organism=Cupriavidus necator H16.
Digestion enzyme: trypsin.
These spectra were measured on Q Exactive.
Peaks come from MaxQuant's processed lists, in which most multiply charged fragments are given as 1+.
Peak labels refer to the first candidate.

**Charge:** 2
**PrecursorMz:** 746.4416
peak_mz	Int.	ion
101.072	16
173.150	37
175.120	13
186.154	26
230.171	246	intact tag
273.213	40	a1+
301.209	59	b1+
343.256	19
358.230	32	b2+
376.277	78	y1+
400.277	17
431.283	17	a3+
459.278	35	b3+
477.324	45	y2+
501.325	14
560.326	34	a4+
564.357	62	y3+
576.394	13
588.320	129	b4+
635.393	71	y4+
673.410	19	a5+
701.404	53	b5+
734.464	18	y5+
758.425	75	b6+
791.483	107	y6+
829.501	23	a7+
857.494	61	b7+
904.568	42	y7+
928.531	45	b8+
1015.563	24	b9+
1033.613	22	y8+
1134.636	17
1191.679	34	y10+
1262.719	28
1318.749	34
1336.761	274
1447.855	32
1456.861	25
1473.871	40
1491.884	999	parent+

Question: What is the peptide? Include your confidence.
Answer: (+229.16)-AGTEIGVASTK(+229.16)
Certainty: 0.99

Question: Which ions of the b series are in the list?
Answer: b1, b2, b3, b4, b5, b6, b7, b8 and b9.

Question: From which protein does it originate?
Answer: Glutamine--fructose-6-phosphate aminotransferase [isomerizing] (glmS, Q0KF06), residues 396 to 406.

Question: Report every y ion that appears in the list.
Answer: y1, y2, y3, y4, y5, y6, y7, y8 and y10.